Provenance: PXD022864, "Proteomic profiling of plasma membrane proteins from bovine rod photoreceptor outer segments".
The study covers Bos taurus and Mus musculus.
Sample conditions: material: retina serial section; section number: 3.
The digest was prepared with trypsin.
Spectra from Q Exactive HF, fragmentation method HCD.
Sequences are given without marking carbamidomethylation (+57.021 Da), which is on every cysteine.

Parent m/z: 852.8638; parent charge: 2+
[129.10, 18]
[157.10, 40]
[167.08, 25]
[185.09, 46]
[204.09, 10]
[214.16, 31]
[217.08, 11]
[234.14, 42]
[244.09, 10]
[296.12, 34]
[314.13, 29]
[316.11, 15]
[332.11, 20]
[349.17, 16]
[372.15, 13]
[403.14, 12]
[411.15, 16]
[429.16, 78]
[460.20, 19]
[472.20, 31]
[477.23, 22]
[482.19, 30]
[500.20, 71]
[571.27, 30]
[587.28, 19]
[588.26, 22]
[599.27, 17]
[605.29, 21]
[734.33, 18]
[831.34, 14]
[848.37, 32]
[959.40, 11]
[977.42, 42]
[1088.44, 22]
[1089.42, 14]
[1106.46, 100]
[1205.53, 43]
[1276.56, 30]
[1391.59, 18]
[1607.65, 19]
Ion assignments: y2 +SK = 234.14 | y3 +D = 349.17 | y4 +Q = 477.23 | y5 +Q = 605.29 | y6 +E = 734.33 | y7 +N = 848.37 | y8 +E = 977.42 | y9 +E = 1106.46 | y10 +V = 1205.53 | y11 +A = 1276.56 | y12 +D = 1391.59 | y14 +SE = 1607.65 | b2 +PS = 185.09 | b3 +E = 314.13 | b4 +D = 429.16 | b5 +A = 500.20 | b6 +V = 599.27 | y1-H2O = 129.10 | y4-NH3 = 460.20 | y5-H2O = 587.28 | y5-NH3 = 588.26 | y7-NH3 = 831.34 | y8-H2O = 959.40 | y9-H2O = 1088.44 | y9-NH3 = 1089.42 | b2-H2O = 167.08 | b3-H2O = 296.12 | b4-H2O = 411.15 | b5-H2O = 482.19 | a2 = 157.10 | a5 = 472.20 | a6 = 571.27 | int SE = 217.08 | int EN = 244.09 | int EDA = 316.11 | int SED = 332.11 | int NEQ = 372.15 | int SEDA = 403.14
Match: PSEDAVEENEQQDSK, 0.99
Mods: none; Precursor mass error: +0.5 ppm; Share of listed intensity explained: 96%; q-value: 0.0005; Protein match: Sodium/potassium/calcium exchanger 1 (Slc24a1, Q91WD8); Observed mass: 1703.713 Da